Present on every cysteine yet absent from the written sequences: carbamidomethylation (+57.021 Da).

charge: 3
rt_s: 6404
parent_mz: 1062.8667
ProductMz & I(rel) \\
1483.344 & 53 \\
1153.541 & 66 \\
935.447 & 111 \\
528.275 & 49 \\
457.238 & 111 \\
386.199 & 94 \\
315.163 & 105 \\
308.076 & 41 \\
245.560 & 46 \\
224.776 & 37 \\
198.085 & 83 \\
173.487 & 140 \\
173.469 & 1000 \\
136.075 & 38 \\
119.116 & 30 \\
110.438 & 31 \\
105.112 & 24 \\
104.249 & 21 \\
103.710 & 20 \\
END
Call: [Carbamyl]-TAVAAAGLTTLLENEGTYTIFAPTNEAFEK (prob. 40%) / something unlisted (prob. 60%)
Annotation: y8 at 935.447; b5 at 457.238; b3 at 315.163; b4 at 386.199; b2-H2O at 198.085; y10 at 1153.541; b6 at 528.275; imm(Y) at 136.075

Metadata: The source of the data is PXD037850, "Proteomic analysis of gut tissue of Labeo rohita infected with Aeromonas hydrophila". The sample analysed here came from Labeo rohita. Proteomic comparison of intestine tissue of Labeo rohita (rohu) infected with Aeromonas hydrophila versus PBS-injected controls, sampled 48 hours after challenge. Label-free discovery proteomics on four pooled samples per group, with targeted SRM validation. Sample details: material: intestine tissue; treatment: vehicle (PBS injection); time: 48 hours post infection. Cleaved with trypsin. Tandem mass spectra were obtained on Orbitrap Fusion by means of HCD fragmentation.